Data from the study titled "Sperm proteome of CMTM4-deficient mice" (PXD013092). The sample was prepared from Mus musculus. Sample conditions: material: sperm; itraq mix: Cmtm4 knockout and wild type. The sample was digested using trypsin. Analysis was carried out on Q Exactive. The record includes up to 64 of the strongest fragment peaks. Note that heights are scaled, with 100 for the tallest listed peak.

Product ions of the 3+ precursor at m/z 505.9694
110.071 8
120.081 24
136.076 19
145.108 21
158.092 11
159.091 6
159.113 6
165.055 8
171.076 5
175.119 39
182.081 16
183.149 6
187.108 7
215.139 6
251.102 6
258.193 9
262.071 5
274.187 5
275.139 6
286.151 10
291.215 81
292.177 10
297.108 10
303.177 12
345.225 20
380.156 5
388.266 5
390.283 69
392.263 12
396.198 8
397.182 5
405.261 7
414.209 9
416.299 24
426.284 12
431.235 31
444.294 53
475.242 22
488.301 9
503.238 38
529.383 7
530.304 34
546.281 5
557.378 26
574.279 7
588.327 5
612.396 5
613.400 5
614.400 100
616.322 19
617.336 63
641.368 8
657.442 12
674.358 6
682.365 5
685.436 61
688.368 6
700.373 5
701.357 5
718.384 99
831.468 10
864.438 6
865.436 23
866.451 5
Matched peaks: b5 at 614.400, y6 at 718.384, y5 at 617.336, b6 at 685.436, b3 at 444.294, y1 at 175.119, y4 at 530.304, y3 at 431.235, b4 at 557.378, a3 at 416.299, whole tag at 145.108, b2 at 345.225, b3-H2O at 426.284, y2 at 303.177, a6 at 657.442, y1-NH3 at 158.092, y2-NH3 at 286.151, y7 at 831.468, b1 at 258.193, y3-NH3 at 414.209, int SV at 187.108, a4 at 529.383, int SV-CO at 159.113, int IT at 215.139, y6-H2O at 700.373, y6-NH3 at 701.357
Hits:
- (+144.10)-LSVLGAITSVQQR 0.99
PTMs: an iTRAQ 4-plex tag on the N-terminus
Elemental formula: C63[13C]3H118N19[15N]O20
Calculated monoisotopic mass: 1514.8902 Da
Error: -2.5 ppm
Cleavages seen: 12 of 12
From protein: Eukaryotic peptide chain release factor subunit 1 (Etf1, Q8BWY3)
Protein's organism: Mus musculus